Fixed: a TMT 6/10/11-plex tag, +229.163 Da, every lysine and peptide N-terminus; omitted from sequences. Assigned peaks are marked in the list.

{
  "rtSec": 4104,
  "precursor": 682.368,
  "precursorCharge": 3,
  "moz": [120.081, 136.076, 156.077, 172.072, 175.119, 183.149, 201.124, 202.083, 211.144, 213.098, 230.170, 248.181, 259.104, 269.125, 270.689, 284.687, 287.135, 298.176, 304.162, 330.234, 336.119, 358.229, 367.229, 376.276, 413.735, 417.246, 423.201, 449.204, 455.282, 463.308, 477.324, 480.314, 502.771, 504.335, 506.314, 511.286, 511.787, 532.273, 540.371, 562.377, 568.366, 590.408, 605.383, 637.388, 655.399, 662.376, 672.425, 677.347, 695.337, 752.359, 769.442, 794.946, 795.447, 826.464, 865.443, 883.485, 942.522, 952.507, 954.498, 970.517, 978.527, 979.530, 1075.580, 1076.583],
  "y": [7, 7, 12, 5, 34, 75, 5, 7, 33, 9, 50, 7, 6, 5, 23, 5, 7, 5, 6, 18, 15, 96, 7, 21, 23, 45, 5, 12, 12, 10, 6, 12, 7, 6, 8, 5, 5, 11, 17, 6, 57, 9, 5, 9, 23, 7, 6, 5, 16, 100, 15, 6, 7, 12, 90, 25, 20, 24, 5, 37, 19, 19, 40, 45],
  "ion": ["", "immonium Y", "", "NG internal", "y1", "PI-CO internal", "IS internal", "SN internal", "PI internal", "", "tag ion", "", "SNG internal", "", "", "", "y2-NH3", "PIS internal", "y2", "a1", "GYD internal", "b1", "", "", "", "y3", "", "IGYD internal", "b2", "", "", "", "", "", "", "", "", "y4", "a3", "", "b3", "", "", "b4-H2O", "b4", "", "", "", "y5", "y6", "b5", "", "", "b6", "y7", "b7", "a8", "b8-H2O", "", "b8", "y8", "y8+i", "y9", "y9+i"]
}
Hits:
  QPISNGGSPIIGYDIER | 0.99
PTMs: only the fixed ones
Molecular formula: C87[13C]4H146N23[15N]O29
Calculated monoisotopic mass: 2044.0792 Da
Share of listed intensity explained: 81%
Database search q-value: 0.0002
Residues the ladder does not order: none

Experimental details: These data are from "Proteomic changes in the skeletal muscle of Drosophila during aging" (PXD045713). organism=Drosophila melanogaster. Experimental condition: run type: fraction series; strain: w1118; material: thorax (skeletal muscle), male; mixed conditions: age 1 week and 8 weeks; fraction: 15. Peptides were produced with trypsin as the protease. Setup: Orbitrap Fusion, HCD.